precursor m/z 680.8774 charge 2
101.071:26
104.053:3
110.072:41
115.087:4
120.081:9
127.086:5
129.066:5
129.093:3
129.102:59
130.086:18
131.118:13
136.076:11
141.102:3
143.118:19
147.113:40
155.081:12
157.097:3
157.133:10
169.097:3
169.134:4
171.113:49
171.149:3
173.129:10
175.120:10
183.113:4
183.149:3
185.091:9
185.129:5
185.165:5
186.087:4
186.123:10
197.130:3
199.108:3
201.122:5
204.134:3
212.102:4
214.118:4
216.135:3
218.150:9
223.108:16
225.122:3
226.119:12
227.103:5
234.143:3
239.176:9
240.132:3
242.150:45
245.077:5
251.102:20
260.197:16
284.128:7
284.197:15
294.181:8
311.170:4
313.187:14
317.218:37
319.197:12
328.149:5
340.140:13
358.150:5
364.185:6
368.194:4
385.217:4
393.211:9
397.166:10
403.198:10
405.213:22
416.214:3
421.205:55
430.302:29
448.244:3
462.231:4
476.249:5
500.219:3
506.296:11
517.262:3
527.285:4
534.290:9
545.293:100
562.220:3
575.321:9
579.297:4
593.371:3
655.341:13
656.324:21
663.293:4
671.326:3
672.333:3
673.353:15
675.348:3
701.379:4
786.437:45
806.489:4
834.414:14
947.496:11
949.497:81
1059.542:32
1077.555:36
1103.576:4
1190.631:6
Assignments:
- 545.293: y5
- 949.497: y8
- 129.102: y1-H2O
- 171.113: b2
- 242.150: int IQ
- 786.437: y7
- 147.113: y1
- 1077.555: y9
- 1059.542: y9-H2O
- 101.071: imm(Q)
- 405.213: int IQY
- 656.324: y6-NH3
- 143.118: a2
- 130.086: y1-NH3
- 673.353: y6
- 284.197: b3
- 313.187: int AIQ
- 655.341: y6-H2O
- 319.197: y3
- 226.119: int QP
- 136.076: imm(Y)
- 157.133: int AI-CO
- 575.321: b5
- 218.150: y2
- 1190.631: y10
- 227.103: int PE
- 185.129: int AI
- 328.149: int PET
- 476.249: int AIQY
- 201.122: y2-NH3
- 527.285: y5-H2O
- 199.108: int PE-CO
- 448.244: y4
Possible sequences: {"VAIQYIQPETAK": 0.99}
Chemical formula: C62H101N15O19
Calculated mass: 1359.7398 Da
Error: +0.3 ppm
Explained intensity: 58%
Bonds covered: 10 of 11
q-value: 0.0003
From protein: mRNA export factor (NEMVEDRAFT_v1g199227, A7RMB7)
Precursor neutral mass: 1359.740 Da
Stretches of unproven order: V1-A2

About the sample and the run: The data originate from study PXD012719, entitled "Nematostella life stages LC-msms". Sample source (organism): Nematostella vectensis. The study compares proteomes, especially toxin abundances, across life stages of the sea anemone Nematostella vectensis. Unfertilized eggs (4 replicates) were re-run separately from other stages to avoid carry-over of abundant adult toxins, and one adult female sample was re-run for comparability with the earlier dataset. Enzyme used for proteolysis: trypsin. MS instrument: Q Exactive. Fragments with a clear isotope pattern were recalculated as singly charged ions.